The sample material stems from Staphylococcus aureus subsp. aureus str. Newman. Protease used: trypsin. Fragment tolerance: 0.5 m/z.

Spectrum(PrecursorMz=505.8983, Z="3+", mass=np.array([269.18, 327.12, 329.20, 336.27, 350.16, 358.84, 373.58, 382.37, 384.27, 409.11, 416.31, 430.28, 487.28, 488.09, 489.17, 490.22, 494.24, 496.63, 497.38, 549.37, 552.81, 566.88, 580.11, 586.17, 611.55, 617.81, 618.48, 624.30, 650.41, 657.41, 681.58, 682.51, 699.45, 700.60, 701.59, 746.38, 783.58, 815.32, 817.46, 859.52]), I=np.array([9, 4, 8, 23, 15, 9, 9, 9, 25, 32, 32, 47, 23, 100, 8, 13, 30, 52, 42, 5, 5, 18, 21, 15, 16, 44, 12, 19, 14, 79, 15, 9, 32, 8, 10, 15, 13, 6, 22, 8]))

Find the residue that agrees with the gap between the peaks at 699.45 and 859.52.
Spacing 160.07 -> cysteine (C) with carbamidomethylation, residue mass 160.03.

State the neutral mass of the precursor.
First m/z − 1.00728, then × 3: 1514.673 Da.

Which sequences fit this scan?
GVHYEIC[+57.0215]C[+57.0215]IDNK[+8.0142]
P(correct): 99%

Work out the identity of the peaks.
y2	269.18
y5^2+	329.20
b6^2+	350.16
y3	384.27
y6^2+	409.11
b7^2+	430.28
y11^3+	487.28
y4	497.38
b9^2+	566.88
b10^2+	624.30
y5	657.41
b11^2+	681.58
b6	699.45
b6 isotope	700.60
y6	817.46
b7	859.52

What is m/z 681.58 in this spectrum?
The peak at m/z 681.58 belongs to b11^2+, i.e. the first 11 residues (GVHYEICCIDN), charge 2+.

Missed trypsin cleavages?
None present.

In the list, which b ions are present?
b6, b7, b9, b10 and b11.

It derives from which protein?
Spermidine/putrescine import ATP-binding protein PotA (potA, Q99V03), residues 301 to 312.